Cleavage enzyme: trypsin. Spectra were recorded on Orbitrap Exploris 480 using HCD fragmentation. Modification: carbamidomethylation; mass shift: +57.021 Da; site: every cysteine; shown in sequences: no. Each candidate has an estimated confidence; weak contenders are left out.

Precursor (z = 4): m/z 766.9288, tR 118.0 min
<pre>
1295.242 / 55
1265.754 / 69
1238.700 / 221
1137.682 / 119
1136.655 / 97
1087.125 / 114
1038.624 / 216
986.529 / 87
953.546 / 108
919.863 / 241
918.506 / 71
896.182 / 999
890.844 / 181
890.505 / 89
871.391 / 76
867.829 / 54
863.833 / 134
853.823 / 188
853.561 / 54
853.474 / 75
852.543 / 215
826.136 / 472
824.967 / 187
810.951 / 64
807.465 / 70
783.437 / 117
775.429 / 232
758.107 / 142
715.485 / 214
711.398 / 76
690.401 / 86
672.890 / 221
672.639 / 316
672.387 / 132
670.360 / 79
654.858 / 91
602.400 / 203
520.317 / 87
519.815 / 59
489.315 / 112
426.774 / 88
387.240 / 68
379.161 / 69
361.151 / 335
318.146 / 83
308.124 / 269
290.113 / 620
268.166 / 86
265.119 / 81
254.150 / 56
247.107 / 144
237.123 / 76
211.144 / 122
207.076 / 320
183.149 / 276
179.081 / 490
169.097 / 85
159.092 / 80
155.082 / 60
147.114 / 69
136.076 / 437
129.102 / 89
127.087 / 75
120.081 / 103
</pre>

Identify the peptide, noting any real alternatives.
1) [+43.0058]-YTAPLGFVVTRTHAELQVWHILSVRK (0.90)

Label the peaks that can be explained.
147.114 y1
489.315 y4
602.400 y5
715.485 y6
852.543 y7
426.774 y7^2+
1038.624 y8
519.815 y8^2+
1137.682 y9
1265.754 y10
1087.125 y18^2+
1136.655 y19^2+
758.107 y19^3+
1238.700 y21^2+
826.136 y21^3+
1295.242 y22^2+
863.833 y22^3+
896.182 y23^3+
672.387 y23^4+
919.863 y24^3+
953.546 y25^3+
207.076 b1
308.124 b2
379.161 b3
129.102 y1-H2O
290.113 b2-H2O
361.151 b3-H2O
179.081 a1
169.097 internal AP
183.149 internal PL-CO
211.144 internal PL
268.166 internal PLG
120.081 imm. F
136.076 imm. Y
159.092 imm. W
672.639 y23^4+ iso1
672.890 y23^4+ iso2